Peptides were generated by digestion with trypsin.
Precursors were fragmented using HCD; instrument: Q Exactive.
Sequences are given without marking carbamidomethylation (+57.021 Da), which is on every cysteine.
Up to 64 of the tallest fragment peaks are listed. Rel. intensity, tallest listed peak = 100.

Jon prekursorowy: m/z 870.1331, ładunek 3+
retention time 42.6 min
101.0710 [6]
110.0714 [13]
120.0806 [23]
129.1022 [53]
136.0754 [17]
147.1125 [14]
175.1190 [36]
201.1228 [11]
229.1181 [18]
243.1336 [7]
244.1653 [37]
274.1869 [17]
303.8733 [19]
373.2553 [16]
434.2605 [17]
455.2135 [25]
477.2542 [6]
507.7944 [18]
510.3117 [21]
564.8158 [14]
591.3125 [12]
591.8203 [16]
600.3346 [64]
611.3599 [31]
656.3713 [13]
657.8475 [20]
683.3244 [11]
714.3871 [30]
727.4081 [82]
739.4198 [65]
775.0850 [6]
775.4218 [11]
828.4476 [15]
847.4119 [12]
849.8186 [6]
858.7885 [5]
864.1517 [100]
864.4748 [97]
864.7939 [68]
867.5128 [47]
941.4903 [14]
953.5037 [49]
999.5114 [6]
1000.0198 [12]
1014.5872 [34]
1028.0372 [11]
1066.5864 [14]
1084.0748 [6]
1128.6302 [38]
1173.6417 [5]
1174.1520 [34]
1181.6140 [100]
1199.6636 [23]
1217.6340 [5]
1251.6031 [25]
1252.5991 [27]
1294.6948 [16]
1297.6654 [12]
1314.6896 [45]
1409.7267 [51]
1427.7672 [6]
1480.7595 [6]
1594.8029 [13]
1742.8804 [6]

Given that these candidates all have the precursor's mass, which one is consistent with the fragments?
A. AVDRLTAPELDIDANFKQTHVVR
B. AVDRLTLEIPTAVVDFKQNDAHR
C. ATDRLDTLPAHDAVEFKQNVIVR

A
A count of matched b and y ions gives 34 for A, 4 for B and 3 for C.

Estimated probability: 99%
Annotated peaks: 101.0710 -> imm Q, 110.0714 -> imm H, 120.0806 -> imm F, 175.1190 -> y1, 201.1228 -> int LD-CO, 229.1181 -> int LD, 243.1336 -> int EL, 274.1869 -> y2, 373.2553 -> y3, 434.2605 -> y7^2, 455.2135 -> int PELD, 477.2542 -> b9^2, 507.7944 -> y8^2, 510.3117 -> y4, 564.8158 -> y9^2, 591.3125 -> b11^2, 591.8203 -> y10-NH3^2, 600.3346 -> y10^2, 611.3599 -> y5, 656.3713 -> b6, 657.8475 -> y11^2, 683.3244 -> int PELDID, 714.3871 -> y12^2, 727.4081 -> b7, 739.4198 -> y6, 775.0850 -> y20^3, 775.4218 -> y20^3 iso1, 828.4476 -> y14^2, 867.5128 -> y7, 941.4903 -> y16^2, 953.5037 -> b9, 999.5114 -> b18^2, 1000.0198 -> b18^2 iso1, 1014.5872 -> y8, 1066.5864 -> b10, 1084.0748 -> y19^2, 1128.6302 -> y9, 1181.6140 -> b11, 1199.6636 -> y10, 1217.6340 -> b22^2, 1294.6948 -> b12, 1297.6654 -> y11-NH3, 1314.6896 -> y11, 1409.7267 -> b13, 1427.7672 -> y12, 1480.7595 -> b14, 1594.8029 -> b15